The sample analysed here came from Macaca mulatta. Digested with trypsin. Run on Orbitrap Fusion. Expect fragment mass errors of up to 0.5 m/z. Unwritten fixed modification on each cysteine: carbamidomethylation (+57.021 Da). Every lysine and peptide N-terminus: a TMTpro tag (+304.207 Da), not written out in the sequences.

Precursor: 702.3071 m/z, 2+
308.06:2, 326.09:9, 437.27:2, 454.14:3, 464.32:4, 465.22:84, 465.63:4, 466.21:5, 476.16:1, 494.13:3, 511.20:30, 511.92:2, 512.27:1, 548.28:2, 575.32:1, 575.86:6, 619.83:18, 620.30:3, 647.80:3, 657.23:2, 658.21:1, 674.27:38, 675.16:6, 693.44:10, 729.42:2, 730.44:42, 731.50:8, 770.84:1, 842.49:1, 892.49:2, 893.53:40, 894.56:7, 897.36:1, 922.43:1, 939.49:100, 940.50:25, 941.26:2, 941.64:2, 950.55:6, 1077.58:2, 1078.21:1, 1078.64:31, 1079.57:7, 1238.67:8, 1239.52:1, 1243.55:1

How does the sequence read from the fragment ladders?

Precursor at m/z 702.3071 and 2+, hence neutral mass 1402.600 Da.

y ladder, starting at 19.018 for water plus a proton, read from the C-terminus:
y2 326.09: +307.07 = tentatively C(+57.02) + F, or C(+57.02) + M(+15.99), order unknown
y3 454.14: +128.05 = Q
y4 511.20: +57.06 = G
y5 674.27: +163.07 = Y
y? 939.49: +265.22 = tentatively H + Q, order unknown
Delta (MH+ - last y): 464.12 = C(+57.02) with the terminal +304.21

b ladder as read from the N-terminus, with a proton (1.007) as the base:
b1 465.22: +464.21 = C(+57.02) with the terminal +304.21
b? 730.44: +265.22 = tentatively H + Q, order unknown
b? 893.53: +163.09 = Y
b? 950.55: +57.02 = G
b? 1078.64: +128.09 = Q
b? 1238.67: +160.03 = C(+57.02)
From the final b ion to the full peptide (MH+, water subtracted): 146.93 = perhaps F, or M(+15.99)

Together the steps give C[265.22]YGQC[146.93], with each open stretch written as its mass.

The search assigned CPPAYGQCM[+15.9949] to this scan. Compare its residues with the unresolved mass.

- PPA: calculated 265.143, observed 265.22
- M[+15.9949]: calculated 147.035, observed 146.93
Whole peptide: calculated 1402.600 Da, measured 1402.600.

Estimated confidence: 99%
What each peak is: 326.09 = y(2) +CM[+15.9949]; 454.14 = y(3) +Q; 511.20 = y(4) +G; 674.27 = y(5) +Y; 939.49 = y(8) +PPA; 465.22 = b(1) +C; 730.44 = b(4) +PPA; 893.53 = b(5) +Y; 950.55 = b(6) +G; 1078.64 = b(7) +Q; 1238.67 = b(8) +C; 494.13 = y(4)-NH3; 657.23 = y(5)-NH3; 693.44 = parent-H2O(2+); 658.21 = y(5)-NH3 isotope; 675.16 = y(5) isotope; 731.50 = b(4) isotope; 894.56 = b(5) isotope; 940.50 = y(8) isotope; 1079.57 = b(7) isotope; 1239.52 = b(8) isotope